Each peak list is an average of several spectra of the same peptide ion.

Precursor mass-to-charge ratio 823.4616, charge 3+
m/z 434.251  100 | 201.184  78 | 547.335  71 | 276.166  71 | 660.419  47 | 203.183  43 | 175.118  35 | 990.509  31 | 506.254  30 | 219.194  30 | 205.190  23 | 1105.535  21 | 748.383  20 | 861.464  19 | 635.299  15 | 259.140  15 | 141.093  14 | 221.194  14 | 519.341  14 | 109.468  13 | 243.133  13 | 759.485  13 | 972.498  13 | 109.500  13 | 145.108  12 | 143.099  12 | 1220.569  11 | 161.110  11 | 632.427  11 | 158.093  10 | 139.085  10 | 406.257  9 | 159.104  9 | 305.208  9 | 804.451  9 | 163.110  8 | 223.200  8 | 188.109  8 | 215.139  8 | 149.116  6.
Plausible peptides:
1. [+304.2054]-ELLVGK[+304.2054]DDELLETETR | confident, 99%
Chemical formula: C93[13C]14H182N26[15N]2O37; Calculated monoisotopic mass: 2467.3631 Da; Matched intensity: 66%; From protein: Uncharacterized protein At2g37660, chloroplastic (At2g37660, O80934); Species: Arabidopsis thaliana
What each peak is: {"y1-NH3": 158.093, "y1": 175.118, "EL-CO internal": 215.139, "EL internal": 243.133, "y2-NH3": 259.140, "y2": 276.166, "intact tag": 305.208, "a1": 406.257, "b1": 434.251, "y4": 506.254, "a2": 519.341, "b2": 547.335, "a3": 632.427, "y5": 635.299, "b3": 660.419, "y6": 748.383, "b4": 759.485, "b9++": 804.451, "y7": 861.464, "y8-H2O": 972.498, "y8": 990.509, "y9": 1105.535, "y10": 1220.569}

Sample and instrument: In terms of species, the sample is from Arabidopsis thaliana. Fragment ions were generated by HCD.